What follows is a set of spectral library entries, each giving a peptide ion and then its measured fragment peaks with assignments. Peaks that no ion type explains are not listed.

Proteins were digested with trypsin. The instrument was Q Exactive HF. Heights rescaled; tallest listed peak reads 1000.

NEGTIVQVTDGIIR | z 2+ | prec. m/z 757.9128
159.077 | 25 [int. GT]
175.119 | 118 [y1+]
187.145 | 20 [int. TI-CO]
215.139 | 24 [int. TI]
216.098 | 160 [a2+]
226.081 | 102 [b2-H2O+]
227.067 | 35 [b2-NH3+]
228.134 | 44 [int. VQ]
244.093 | 359 [b2+]
254.150 | 78 [int. GTI-H2O]
271.175 | 18 [y2-NH3+]
272.162 | 26 [int. GTI]
284.087 | 36 [b3-NH3+]
288.203 | 58 [y2+]
301.114 | 127 [b3+]
371.230 | 30 [int. GTIV]
384.151 | 368 [b4-H2O+]
385.139 | 67 [b4-NH3+]
402.162 | 204 [b4+]
442.257 | 20 [y8-H2O++]
458.309 | 376 [y4+]
487.253 | 36 [a5+]
497.234 | 161 [b5-H2O+]
515.251 | 65 [b5+]
573.334 | 74 [y5+]
596.306 | 54 [b6-H2O+]
597.293 | 35 [b6-NH3+]
674.382 | 363 [y6+]
724.362 | 22 [b7-H2O+]
725.351 | 18 [b7-NH3+]
773.452 | 387 [y7+]
883.496 | 67 [y8-H2O+]
884.484 | 133 [y8-NH3+]
901.510 | 688 [y8+]
924.474 | 19 [b9-H2O+]
1000.578 | 1000 [y9+]
1113.663 | 321 [y10+]
1214.712 | 111 [y11+]
1254.713 | 23 [y12-NH3+]
1271.734 | 233 [y12+]
Reliability: confident, 99%

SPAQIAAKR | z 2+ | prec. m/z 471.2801
70.066 | 456 [Imm-P]
84.081 | 464 [Imm-K-NH3]
86.097 | 173 [Imm-L/I]
101.108 | 79 [Imm-K]
141.102 | 78 [int. PA-CO]
157.097 | 649 [a2+]
169.097 | 99 [int. PA]
175.119 | 461 [y1+]
185.092 | 534 [b2+]
238.119 | 218 [b3-H2O+]
256.130 | 342 [b3+]
297.156 | 124 [int. PAQ]
335.207 | 157 [y6-NH3++]
356.194 | 84 [a4+]
374.251 | 243 [y3+]
379.238 | 391 [y7++]
384.185 | 336 [b4+]
427.764 | 1000 [y8++]
445.288 | 809 [y4+]
558.375 | 733 [y5+]
686.428 | 467 [y6+]
757.465 | 430 [y7+]
Reliability: confident, 99%

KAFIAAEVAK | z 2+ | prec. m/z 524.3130
84.045 | 74 [Imm-E-H2O]
84.081 | 892 [Imm-K-NH3]
86.097 | 259 [Imm-L/I]
101.108 | 86 [a1+]
102.056 | 30 [Imm-E]
120.081 | 70 [Imm-F]
129.102 | 1000 [y1-H2O+]
130.086 | 126 [y1-NH3+]
147.113 | 182 [y1+]
182.130 | 49 [b2-H2O+]
183.113 | 83 [b2-NH3+]
200.139 | 136 [b2+]
218.150 | 126 [y2+]
272.123 | 24 [int. AAE]
300.157 | 31 [int. AEV]
317.219 | 92 [y3+]
319.216 | 21 [a3+]
329.198 | 50 [b3-H2O+]
330.185 | 46 [b3-NH3+]
332.197 | 29 [int. AFI]
347.210 | 54 [b3+]
371.194 | 69 [int. AAEV]
403.235 | 38 [int. AFIA]
432.298 | 37 [a4+]
446.266 | 52 [y4+]
460.296 | 39 [b4+]
515.807 | 157 [p-NH3++]
517.298 | 87 [y5+]
531.333 | 22 [b5+]
588.335 | 296 [y6+]
602.367 | 21 [b6+]
701.421 | 173 [y7+]
731.401 | 66 [b7+]
830.483 | 45 [b8+]
848.488 | 318 [y8+]
919.526 | 211 [y9+]
Reliability: confident, 99%

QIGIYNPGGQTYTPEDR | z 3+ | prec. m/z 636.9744
136.076 | 600 [Imm-Y]
155.081 | 89 [int. PG]
175.119 | 445 [y1+]
186.087 | 148 [int. GQ]
212.102 | 132 [int. NP]
214.155 | 280 [a2+]
237.123 | 140 [int. TY-CO]
242.149 | 110 [b2+]
258.624 | 189 [y4++]
265.118 | 102 [int. TY]
278.113 | 161 [int. YN]
281.162 | 62 [b3-H2O+]
290.145 | 197 [y2+]
299.171 | 107 [b3+]
340.161 | 323 [int. PGGQ]
394.244 | 111 [b4-H2O+]
395.230 | 129 [b4-NH3+]
412.257 | 86 [b4+]
419.188 | 83 [y3+]
432.200 | 63 [y7-H2O++]
441.207 | 64 [y7++]
496.227 | 102 [y8-H2O++]
499.213 | 88 [y4-NH3+]
516.242 | 1000 [y4+]
557.308 | 87 [b5-H2O+]
558.298 | 91 [b5-NH3+]
575.312 | 69 [b5+]
601.774 | 379 [y11-H2O++]
610.786 | 202 [y11++]
617.288 | 710 [y5+]
671.353 | 373 [b6-H2O+]
672.342 | 209 [b6-NH3+]
689.364 | 269 [b6+]
762.343 | 65 [y6-H2O+]
780.351 | 798 [y6+]
826.410 | 62 [b8-NH3+]
863.396 | 89 [y7-H2O+]
881.398 | 682 [y7+]
992.428 | 65 [y8-NH3+]
1009.456 | 122 [y8+]
1011.475 | 130 [b10-NH3+]
1048.480 | 77 [y9-H2O+]
1049.462 | 95 [y9-NH3+]
1066.471 | 234 [y9+]
1105.483 | 101 [y10-H2O+]
1123.502 | 144 [y10+]
1202.533 | 136 [y11-H2O+]
1220.557 | 73 [y11+]
Reliability: confident, 99%

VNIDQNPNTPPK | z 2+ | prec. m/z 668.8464
101.071 | 37 [Imm-Q]
129.102 | 69 [y1-H2O+]
130.086 | 37 [y1-NH3+]
147.113 | 81 [y1+]
186.123 | 83 [a2+]
197.092 | 164 [b2-NH3+]
200.139 | 162 [int. NI-CO]
201.122 | 31 [int. ID-CO]
212.102 | 24 [int. NP]
214.119 | 993 [b2+]
226.155 | 39 [y2-H2O+]
228.134 | 76 [int. NI]
229.117 | 37 [int. ID]
243.109 | 31 [int. QN]
244.092 | 51 [int. DQ]
244.166 | 169 [y2+]
313.151 | 33 [int. PNT]
323.208 | 42 [y3-H2O+]
327.200 | 62 [b3+]
341.218 | 1000 [y3+]
343.162 | 46 [int. NID]
424.254 | 23 [y4-H2O+]
425.204 | 58 [b4-NH3+]
442.265 | 74 [y4+]
471.220 | 70 [int. NIDQ]
556.312 | 36 [y5+]
570.292 | 38 [b5+]
635.352 | 42 [y6-H2O+]
636.339 | 31 [y6-NH3+]
653.361 | 548 [y6+]
684.329 | 62 [b6+]
750.382 | 35 [y7-NH3+]
767.405 | 257 [y7+]
878.437 | 155 [y8-NH3+]
895.464 | 195 [y8+]
992.470 | 29 [y9-H2O+]
993.465 | 67 [y9-NH3+]
1010.490 | 628 [y9+]
1106.550 | 38 [y10-NH3+]
1123.572 | 258 [y10+]
Reliability: confident, 99%

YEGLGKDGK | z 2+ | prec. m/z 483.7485
84.081 | 210 [Imm-K-NH3]
86.097 | 148 [Imm-L/I]
102.056 | 55 [Imm-E]
129.103 | 309 [y1-H2O+]
136.076 | 1000 [Imm-Y]
147.113 | 62 [y1+]
204.135 | 161 [y2+]
265.119 | 470 [a2+]
293.113 | 165 [b2+]
319.162 | 62 [y3+]
350.134 | 120 [b3+]
447.260 | 62 [y4+]
504.276 | 131 [y5+]
674.385 | 287 [y7+]
803.420 | 69 [y8+]
Reliability: confident, 99%